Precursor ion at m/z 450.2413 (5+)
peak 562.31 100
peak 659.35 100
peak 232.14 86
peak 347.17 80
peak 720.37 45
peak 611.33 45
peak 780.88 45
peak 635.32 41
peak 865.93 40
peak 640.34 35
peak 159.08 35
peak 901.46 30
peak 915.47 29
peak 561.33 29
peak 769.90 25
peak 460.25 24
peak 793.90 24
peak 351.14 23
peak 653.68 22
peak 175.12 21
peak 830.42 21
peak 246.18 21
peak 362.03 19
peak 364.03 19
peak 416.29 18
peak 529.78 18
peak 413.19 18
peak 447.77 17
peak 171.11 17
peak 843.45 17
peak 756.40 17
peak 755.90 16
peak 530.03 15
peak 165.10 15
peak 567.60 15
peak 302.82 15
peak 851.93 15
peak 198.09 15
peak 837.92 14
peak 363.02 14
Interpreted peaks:
171.11: b2
246.18: y2
416.29: y4
562.31: b11²⁺
611.33: y16³⁺
640.34: y17³⁺
659.35: y18³⁺
830.42: b15²⁺
Candidate: IGTGSFGTVFRGRWHGDVAVK
Confidence: 90%
Modifications: none; Error: -0.3 ppm; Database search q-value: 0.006; From protein: Serine/threonine-protein kinase A-Raf (Araf, P04627); Organism: Mus musculus; Neutral mass: 2246.170 Da; Residues whose order the peaks leave open: I1-G2, F6-R11, G12-H15, G16-D17, V18-A19, V20-K21

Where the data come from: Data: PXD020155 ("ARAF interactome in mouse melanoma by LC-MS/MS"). The sample was sourced from Mus musculus. Sample conditions: strain: NRAS-mutated mouse melanoma cells; material: cultured melanoma cells; medium: HAM F-12 with 10% fetal bovine serum; extract: anti-ARAF immunoprecipitation, on-bead tryptic digest. Peptides were produced with trypsin as the protease. Fragmentation by HCD; spectra measured on Q Exactive HF-X.